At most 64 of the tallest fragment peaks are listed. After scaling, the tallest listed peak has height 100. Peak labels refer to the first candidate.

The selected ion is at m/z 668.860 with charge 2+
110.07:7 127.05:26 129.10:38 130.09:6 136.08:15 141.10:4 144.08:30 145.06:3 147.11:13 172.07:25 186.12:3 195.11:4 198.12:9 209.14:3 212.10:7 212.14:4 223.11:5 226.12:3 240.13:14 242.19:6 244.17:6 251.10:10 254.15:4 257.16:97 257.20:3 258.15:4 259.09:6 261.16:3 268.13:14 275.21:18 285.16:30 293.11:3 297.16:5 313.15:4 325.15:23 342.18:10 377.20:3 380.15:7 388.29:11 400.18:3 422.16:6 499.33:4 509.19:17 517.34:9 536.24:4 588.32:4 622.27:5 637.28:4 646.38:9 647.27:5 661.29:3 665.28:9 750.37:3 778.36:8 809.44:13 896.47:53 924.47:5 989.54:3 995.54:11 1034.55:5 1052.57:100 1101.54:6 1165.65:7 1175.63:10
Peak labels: none
Putative peptide: none found

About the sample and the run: The biological material was derived from Borreliella burgdorferi. Recorded for this sample: run type: fraction series; strain: B31-5A4; extract: total proteome, high pH reversed-phase fractionation; fraction: fraction 12.